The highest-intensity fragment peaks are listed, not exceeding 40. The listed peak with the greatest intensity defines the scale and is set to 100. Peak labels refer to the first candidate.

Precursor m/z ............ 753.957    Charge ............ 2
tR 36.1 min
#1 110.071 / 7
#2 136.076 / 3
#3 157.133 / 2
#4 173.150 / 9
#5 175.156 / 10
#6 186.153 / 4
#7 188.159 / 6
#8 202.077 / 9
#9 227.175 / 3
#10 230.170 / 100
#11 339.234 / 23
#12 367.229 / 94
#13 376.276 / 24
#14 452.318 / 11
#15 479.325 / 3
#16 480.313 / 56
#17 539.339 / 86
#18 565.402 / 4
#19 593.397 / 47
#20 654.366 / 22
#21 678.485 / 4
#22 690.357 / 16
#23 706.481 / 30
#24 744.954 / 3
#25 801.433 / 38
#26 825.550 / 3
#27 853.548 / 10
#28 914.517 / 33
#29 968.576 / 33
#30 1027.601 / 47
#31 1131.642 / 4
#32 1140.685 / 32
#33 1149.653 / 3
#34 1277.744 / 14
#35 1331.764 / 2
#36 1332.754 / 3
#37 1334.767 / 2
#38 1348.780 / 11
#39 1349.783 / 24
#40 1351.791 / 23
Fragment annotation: 110.071 (Imm-H) | 136.076 (Imm-Y) | 227.175 (int IL) | 230.170 (intact tag) | 339.234 (a1) | 367.229 (b1) | 376.276 (y1) | 452.318 (a2) | 480.313 (b2) | 539.339 (y2) | 565.402 (a3) | 593.397 (b3) | 654.366 (y3) | 678.485 (a4) | 706.481 (b4) | 744.954 (prec-H2O 2+) | 801.433 (y4) | 825.550 (a5) | 853.548 (b5) | 914.517 (y5) | 968.576 (b6) | 1027.601 (y6) | 1131.642 (b7) | 1140.685 (y7)
Best match: (tmt)-HILLFDYK(tmt) (prob. 0.99)
Monoisotopic mass: 1505.9012 Da
Bonds covered: 7 of 7
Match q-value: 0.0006
Precursor neutral mass: 1505.899 Da

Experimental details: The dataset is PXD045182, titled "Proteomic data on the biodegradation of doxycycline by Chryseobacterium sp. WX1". The sample derives from Chryseobacterium sp. P567. Sample details: strain: WX1; material: cells; time: 24 h; medium: doxycycline degradation medium. Proteins were digested with trypsin. The fragmentation method was HCD, and the measurements were made on Orbitrap Exploris 480.